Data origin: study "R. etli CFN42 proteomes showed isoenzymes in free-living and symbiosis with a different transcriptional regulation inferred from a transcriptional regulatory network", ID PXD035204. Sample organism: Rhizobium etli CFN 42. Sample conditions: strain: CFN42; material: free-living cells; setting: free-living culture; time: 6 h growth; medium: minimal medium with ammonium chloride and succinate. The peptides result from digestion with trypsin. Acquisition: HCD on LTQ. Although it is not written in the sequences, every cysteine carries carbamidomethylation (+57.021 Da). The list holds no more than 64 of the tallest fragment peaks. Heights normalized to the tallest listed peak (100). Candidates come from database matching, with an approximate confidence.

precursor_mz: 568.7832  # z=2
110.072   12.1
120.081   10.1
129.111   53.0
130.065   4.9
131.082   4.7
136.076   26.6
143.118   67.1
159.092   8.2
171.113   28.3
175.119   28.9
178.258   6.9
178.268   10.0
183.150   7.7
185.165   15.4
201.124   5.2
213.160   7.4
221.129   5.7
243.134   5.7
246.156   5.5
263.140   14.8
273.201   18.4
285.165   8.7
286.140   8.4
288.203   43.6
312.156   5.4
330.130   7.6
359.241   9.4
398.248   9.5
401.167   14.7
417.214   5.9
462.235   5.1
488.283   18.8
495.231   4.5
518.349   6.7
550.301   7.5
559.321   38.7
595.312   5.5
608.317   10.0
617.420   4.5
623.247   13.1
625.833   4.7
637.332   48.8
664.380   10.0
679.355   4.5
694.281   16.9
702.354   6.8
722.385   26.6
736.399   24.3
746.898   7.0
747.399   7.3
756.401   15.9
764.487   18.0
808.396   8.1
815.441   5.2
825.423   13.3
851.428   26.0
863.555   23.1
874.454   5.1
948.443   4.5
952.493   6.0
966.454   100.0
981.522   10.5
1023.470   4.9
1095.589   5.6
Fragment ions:
120.081  imm(F)
143.118  a2
171.113  b2
175.119  y1
286.140  b3
288.203  y2
330.130  VDD internal
401.167  b4
417.214  y7-H2O^2
550.301  y4
637.332  y5
736.399  y6
851.428  y7
948.443  y8-H2O
966.454  y8
What it could be:
1) AVDDVSFDIR: very high, 99%
Modified residues: none
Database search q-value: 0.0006
Organism: Rhizobium etli
Measured neutral mass: 1135.552 Da
Stretches of unproven order: A1-V2, F7-D8